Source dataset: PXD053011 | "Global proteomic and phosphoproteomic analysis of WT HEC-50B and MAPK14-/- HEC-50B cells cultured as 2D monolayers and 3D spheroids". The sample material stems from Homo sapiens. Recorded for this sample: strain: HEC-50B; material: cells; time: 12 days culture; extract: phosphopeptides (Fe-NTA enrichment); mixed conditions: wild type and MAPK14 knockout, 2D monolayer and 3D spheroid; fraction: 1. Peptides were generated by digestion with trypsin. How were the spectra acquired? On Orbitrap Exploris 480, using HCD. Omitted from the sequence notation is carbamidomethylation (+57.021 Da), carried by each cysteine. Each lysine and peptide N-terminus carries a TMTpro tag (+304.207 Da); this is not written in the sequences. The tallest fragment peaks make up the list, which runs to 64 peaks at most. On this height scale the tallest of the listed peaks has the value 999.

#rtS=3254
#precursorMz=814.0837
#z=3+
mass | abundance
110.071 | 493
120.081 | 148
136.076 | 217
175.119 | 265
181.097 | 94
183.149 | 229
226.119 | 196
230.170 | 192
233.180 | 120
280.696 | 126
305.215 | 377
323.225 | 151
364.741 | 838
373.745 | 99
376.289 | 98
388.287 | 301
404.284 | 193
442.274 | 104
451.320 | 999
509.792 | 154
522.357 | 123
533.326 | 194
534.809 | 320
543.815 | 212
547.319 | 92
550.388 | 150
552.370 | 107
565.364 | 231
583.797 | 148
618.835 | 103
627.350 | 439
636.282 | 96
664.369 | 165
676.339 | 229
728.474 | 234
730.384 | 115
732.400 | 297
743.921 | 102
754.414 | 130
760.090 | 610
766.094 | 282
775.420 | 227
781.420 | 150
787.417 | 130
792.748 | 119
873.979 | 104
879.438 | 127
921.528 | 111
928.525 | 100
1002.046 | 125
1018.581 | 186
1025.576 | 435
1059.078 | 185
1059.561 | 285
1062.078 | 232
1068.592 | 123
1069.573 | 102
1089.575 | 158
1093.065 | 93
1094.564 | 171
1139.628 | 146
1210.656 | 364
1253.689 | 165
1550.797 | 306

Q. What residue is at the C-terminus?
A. R (arginine).

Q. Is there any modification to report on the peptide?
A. Yes. Modification(s): phosphorylation on S4 and oxidation on M12.

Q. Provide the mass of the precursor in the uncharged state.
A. 2439.229 Da, obtained as 3 × (m/z − 1.00728).

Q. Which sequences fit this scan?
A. VRVS(ph)PQDANPLM(ox)ANGTLTR (near certain, 99%)

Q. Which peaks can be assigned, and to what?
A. 175.119 (y1), 547.319 (y5), 732.400 (y7), 879.438 (y8), 1089.575 (y10), 404.284 (b1), 280.696 (b2++), 583.797 (b7++), 676.339 (b9++), 928.525 (y9-CH4SO), 1025.576 (y10-CH4SO), 1210.656 (y12-CH4SO), 1550.797 (y15-CH4SO), 728.474 (b4-H3PO4), 364.741 (b4-H3PO4++), 534.809 (b7-H3PO4++), 1253.689 (b9-H3PO4), 627.350 (b9-H3PO4++), 376.289 (a1), 792.748 (precursor-CH4SO+++), 305.215 (tag ion)

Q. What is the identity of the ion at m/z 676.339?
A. m/z 676.339: b9++, the first 9 residues (VRVSPQDAN), charge 2+.

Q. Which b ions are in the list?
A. b1, b2, b7 and b9.

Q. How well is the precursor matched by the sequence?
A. The computed m/z is 814.0828; the error is therefore +1.1 ppm.

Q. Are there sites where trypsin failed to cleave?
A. Total missed: 1 (after R2).